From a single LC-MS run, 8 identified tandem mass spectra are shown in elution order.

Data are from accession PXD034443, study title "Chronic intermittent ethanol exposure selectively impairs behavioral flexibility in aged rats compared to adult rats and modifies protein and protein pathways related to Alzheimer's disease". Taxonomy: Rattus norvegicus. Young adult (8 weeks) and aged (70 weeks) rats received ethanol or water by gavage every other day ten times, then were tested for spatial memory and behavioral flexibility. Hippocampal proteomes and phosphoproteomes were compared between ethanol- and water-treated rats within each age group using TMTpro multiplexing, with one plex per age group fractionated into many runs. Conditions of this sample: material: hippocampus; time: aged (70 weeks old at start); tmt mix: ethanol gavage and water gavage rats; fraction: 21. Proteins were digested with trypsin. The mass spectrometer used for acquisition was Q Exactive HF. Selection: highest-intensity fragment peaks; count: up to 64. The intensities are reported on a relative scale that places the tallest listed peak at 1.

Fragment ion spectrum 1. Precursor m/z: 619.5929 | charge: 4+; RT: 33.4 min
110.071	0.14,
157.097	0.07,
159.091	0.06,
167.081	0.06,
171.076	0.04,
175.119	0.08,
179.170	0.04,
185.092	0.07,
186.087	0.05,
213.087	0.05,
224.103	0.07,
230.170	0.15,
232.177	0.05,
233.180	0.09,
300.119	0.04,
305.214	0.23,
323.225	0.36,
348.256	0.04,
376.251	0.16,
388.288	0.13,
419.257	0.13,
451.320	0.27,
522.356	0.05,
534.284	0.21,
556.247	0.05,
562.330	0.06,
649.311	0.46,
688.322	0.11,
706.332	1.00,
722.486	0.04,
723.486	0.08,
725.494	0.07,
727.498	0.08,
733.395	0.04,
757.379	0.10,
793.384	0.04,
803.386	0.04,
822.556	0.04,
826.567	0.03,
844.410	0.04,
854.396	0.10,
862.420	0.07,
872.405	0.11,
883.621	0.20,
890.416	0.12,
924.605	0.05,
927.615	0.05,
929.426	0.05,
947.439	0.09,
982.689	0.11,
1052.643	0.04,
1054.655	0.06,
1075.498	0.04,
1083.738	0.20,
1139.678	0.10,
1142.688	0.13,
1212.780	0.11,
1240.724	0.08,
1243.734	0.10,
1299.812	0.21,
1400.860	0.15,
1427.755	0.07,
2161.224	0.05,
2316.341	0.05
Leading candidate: (+304.21)-NDDGPSGQTSETVK(+304.21)K(+304.21) (prob. 99%)
Elemental formula: C86[13C]21H178N22[15N]6O37
Fragment assignments:
- 157.097: int(PS-CO)
- 167.081: int(PS-H2O)
- 185.092: int(PS)
- 186.087: int(GQ)
- 305.214: whole tag
- 419.257: b_1
- 451.320: y_1
- 534.284: b_2
- 649.311: b_3
- 688.322: b_4-H2O
- 706.332: b_4
- 803.386: b_5
- 862.420: a_6
- 872.405: b_6-H2O
- 883.621: y_2
- 890.416: b_6
- 929.426: b_7-H2O
- 947.439: b_7
- 982.689: y_3
- 1075.498: b_8
- 1083.738: y_4
- 1212.780: y_5
- 1299.812: y_6
- 1400.860: y_7

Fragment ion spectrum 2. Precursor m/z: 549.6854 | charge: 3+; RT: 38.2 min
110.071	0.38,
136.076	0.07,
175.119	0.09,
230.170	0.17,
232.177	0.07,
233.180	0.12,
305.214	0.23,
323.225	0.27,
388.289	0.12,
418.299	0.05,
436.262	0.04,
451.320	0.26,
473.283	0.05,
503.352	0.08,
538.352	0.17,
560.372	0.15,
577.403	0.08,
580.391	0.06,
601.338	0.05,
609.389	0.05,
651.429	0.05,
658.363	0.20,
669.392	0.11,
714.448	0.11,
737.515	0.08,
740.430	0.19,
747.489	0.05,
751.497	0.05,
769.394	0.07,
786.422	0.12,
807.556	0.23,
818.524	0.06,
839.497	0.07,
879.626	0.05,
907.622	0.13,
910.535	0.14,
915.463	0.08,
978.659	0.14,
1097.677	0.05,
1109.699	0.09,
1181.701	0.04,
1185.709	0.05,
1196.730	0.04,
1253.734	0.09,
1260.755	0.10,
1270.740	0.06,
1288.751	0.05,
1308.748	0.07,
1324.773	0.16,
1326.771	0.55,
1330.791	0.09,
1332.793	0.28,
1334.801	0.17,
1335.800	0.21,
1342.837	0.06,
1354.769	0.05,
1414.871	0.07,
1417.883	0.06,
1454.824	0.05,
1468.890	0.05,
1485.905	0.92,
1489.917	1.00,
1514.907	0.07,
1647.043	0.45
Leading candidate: (+304.21)-K(+304.21)AVAMSK(+304.21) (prob. 99%)
Elemental formula: C55[13C]21H134N12[15N]6O18S
Species: Rattus norvegicus
Fragment assignments:
- 305.214: whole tag
- 451.320: y_1
- 538.352: y_2
- 669.392: y_3
- 737.515: b_1
- 740.430: y_4
- 839.497: y_5
- 879.626: a_3
- 907.622: b_3
- 910.535: y_6
- 978.659: b_4
- 1109.699: b_5
- 1196.730: b_6
- 1647.043: precursor

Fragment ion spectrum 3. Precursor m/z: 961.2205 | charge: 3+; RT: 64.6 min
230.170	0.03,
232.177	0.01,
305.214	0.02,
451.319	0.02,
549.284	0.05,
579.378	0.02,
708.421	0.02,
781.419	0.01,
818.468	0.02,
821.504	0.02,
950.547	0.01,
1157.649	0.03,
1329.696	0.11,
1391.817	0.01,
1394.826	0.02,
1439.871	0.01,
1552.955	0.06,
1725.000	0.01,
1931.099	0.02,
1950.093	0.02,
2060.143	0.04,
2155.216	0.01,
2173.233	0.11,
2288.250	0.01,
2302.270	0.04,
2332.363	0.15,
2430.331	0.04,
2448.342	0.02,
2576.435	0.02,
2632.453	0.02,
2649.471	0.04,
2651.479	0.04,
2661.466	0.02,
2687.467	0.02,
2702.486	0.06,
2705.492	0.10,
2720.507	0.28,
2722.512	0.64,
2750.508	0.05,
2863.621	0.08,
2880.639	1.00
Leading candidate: (+304.21)-EDLRLPEGDLGK(+304.21)EIEQK(+304.21) (prob. 90%)
Elemental formula: C108[13C]21H216N26[15N]6O40
Fragment assignments:
- 305.214: whole tag
- 451.319: y_1
- 549.284: b_2
- 579.378: y_2
- 708.421: y_3
- 818.468: b_4
- 821.504: y_4
- 950.547: y_5
- 1157.649: b_7
- 1329.696: b_9
- 1439.871: y_7
- 1552.955: y_8
- 1725.000: y_10

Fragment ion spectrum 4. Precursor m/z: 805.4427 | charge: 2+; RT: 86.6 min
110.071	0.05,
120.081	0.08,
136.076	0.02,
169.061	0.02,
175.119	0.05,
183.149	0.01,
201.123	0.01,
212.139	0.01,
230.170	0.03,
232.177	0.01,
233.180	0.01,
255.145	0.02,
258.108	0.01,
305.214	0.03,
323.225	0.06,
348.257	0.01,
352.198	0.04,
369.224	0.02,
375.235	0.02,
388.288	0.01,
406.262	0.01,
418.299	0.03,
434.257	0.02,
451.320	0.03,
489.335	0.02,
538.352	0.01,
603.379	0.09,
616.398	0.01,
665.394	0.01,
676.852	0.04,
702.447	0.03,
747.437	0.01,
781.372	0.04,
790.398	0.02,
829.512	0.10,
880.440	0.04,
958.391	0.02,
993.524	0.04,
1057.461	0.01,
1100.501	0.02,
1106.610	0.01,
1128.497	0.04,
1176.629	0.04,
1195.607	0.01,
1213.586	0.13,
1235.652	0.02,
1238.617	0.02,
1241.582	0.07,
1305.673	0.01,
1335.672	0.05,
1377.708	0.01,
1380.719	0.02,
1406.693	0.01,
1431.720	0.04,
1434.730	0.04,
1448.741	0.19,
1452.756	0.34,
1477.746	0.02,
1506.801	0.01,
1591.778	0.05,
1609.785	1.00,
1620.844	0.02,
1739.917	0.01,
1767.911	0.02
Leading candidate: (+304.21)-ETMDVLLEISR (prob. 90%)
Elemental formula: C63[13C]7H121N15[15N]2O23S
Species: Rattus norvegicus
Fragment assignments:
- 175.119: y_1
- 305.214: whole tag
- 375.235: y_3
- 406.262: a_1
- 434.257: b_1
- 781.372: b_4
- 829.512: y_7
- 880.440: b_5
- 993.524: b_6
- 1106.610: b_7
- 1176.629: y_10
- 1235.652: b_8

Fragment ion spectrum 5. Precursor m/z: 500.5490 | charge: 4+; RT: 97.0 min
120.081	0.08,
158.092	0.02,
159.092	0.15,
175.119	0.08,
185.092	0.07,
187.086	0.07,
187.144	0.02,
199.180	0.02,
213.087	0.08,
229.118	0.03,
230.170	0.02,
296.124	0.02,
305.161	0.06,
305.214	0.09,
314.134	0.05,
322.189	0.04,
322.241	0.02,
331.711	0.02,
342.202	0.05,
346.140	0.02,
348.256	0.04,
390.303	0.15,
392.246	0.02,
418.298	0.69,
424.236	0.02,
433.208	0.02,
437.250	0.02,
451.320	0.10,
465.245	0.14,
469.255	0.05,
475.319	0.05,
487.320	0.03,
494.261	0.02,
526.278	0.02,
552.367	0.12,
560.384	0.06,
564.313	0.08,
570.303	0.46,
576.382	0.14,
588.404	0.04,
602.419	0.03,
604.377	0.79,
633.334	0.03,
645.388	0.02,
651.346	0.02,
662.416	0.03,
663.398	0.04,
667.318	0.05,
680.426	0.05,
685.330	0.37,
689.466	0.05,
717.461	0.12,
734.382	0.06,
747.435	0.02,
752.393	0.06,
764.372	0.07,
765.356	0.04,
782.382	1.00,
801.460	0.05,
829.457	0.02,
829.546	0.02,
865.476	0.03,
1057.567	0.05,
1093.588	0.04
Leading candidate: (+304.21)-C(+57.02)VSTLLDLIQTK(+304.21) (prob. 90%)
Elemental formula: C76[13C]14H157N17[15N]4O26S
Fragment assignments:
- 305.214: whole tag
- 331.711: y_3-H2O^2
- 437.250: a_1
- 451.320: y_1
- 465.245: b_1
- 552.367: y_2
- 564.313: b_2
- 633.334: b_3-H2O
- 651.346: b_3
- 662.416: y_3-H2O
- 663.398: y_3-NH3
- 680.426: y_3
- 734.382: b_4-H2O
- 752.393: b_4
- 865.476: b_5
- 1093.588: b_7

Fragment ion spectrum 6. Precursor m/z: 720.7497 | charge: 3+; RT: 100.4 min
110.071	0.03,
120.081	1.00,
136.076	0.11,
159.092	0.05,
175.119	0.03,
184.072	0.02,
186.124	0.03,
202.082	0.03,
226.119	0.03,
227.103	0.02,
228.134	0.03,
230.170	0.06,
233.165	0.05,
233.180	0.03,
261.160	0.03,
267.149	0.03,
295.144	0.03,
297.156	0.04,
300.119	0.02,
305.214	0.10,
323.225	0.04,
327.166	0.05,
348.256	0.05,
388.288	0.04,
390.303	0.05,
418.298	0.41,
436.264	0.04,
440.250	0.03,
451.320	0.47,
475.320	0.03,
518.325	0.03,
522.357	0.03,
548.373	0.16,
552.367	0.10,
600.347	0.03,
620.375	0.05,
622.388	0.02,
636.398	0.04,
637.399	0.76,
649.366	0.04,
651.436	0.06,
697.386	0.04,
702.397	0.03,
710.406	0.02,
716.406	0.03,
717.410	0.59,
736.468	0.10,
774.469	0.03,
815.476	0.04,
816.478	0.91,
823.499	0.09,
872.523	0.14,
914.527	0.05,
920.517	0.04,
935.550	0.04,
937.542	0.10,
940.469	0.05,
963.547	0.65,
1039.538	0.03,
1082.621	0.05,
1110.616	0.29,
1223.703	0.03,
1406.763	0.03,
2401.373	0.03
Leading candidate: (+304.21)-IPSDVFFINSVWK(+304.21) (prob. 99%)
Elemental formula: C92[13C]14H160N18[15N]4O25
Species: Rattus norvegicus
Fragment assignments:
- 120.081: imm(F)
- 159.092: imm(W)
- 184.072: int(NS-H2O)
- 202.082: int(NS)
- 228.134: int(IN)
- 233.165: int(FI-CO)
- 261.160: int(FI)
- 267.149: int(FF-CO)
- 295.144: int(FF)
- 300.119: int(PSD)
- 305.214: whole tag
- 390.303: a_1
- 418.298: b_1
- 451.320: y_1
- 620.375: y_2-NH3
- 637.399: y_2
- 717.410: b_4
- 736.468: y_3
- 816.478: b_5
- 823.499: y_4
- 920.517: y_5-NH3
- 935.550: a_6
- 937.542: y_5
- 963.547: b_6
- 1082.621: a_7
- 1110.616: b_7
- 1223.703: b_8
- 1406.763: b_10-H2O

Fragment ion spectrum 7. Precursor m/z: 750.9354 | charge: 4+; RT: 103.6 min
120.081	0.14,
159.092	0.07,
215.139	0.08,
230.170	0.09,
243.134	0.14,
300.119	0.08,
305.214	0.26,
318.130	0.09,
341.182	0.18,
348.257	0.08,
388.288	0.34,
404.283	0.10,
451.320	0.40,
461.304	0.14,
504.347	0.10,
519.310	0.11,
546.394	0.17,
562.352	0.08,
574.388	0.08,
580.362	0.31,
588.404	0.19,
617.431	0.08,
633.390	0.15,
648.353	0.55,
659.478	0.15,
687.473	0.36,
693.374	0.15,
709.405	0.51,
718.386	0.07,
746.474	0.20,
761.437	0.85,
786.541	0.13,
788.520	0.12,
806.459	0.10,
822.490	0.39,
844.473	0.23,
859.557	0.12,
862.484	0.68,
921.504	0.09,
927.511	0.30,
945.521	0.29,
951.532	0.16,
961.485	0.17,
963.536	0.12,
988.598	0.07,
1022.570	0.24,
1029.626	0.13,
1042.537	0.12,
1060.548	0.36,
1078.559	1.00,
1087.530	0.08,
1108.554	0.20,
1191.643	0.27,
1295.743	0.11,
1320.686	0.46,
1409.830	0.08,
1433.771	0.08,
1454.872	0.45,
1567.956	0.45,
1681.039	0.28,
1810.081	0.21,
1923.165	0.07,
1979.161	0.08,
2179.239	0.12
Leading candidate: (+304.21)-VDELTTDLEILK(+304.21)AEIEEK(+304.21) (prob. 99%)
Elemental formula: C115[13C]21H229N23[15N]6O44
Fragment assignments:
- 215.139: int(LT)
- 243.134: int(EL)
- 300.119: int(TTD-H2O)
- 305.214: whole tag
- 318.130: int(TTD)
- 404.283: b_1
- 451.320: y_1
- 504.347: int(K(+304.21)A)
- 519.310: b_2
- 546.394: int(LK(+304.21))
- 562.352: y_2-H2O
- 580.362: y_2
- 617.431: int(LK(+304.21)A)
- 633.390: int(K(+304.21)AE)
- 648.353: b_3
- 659.478: int(ILK(+304.21))
- 709.405: y_3
- 746.474: int(LK(+304.21)AE)
- 761.437: b_4
- 788.520: int(EILK(+304.21))
- 822.490: y_4
- 844.473: b_5-H2O
- 862.484: b_5
- 945.521: b_6-H2O
- 951.532: y_5
- 963.536: b_6
- 1022.570: y_6
- 1060.548: b_7-H2O
- 1078.559: b_7
- 1191.643: b_8
- 1320.686: b_9
- 1433.771: b_10
- 1454.872: y_7
- 1567.956: y_8
- 1681.039: y_9
- 1810.081: y_10
- 1923.165: y_11
- 1979.161: b_12
- 2179.239: b_14

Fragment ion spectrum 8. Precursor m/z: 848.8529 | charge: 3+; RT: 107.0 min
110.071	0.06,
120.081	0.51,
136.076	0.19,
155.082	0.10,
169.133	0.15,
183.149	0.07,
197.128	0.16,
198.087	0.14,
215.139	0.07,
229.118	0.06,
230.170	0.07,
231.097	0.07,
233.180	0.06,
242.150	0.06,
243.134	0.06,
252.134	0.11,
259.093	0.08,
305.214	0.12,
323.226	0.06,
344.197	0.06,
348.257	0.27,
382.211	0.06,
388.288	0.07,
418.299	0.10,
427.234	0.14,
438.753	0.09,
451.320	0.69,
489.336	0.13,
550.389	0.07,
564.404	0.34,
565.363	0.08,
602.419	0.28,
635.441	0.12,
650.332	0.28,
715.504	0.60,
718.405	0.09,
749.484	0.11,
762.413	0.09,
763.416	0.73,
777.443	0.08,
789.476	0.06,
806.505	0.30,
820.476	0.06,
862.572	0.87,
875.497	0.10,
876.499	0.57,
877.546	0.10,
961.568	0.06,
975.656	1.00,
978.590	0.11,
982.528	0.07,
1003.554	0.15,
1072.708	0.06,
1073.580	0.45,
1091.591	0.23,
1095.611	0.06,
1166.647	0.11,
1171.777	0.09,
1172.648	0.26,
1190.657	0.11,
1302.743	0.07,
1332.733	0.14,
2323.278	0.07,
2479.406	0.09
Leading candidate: (+304.21)-LAIIFLPVFTFTAGNALK(+304.21) (prob. 99%)
Elemental formula: C112[13C]14H200N22[15N]4O28
Species: Rattus norvegicus
Fragment assignments:
- 120.081: imm(F)
- 169.133: int(PV-CO)
- 197.128: int(PV)
- 305.214: whole tag
- 344.197: int(PVF)
- 418.299: b_1
- 451.320: y_1
- 489.336: b_2
- 564.404: y_2
- 602.419: b_3
- 635.441: y_3
- 715.504: b_4
- 749.484: y_4
- 789.476: y_5-NH3
- 806.505: y_5
- 862.572: b_5
- 877.546: y_6
- 961.568: y_7-NH3
- 975.656: b_6
- 978.590: y_7
- 1072.708: b_7
- 1171.777: b_8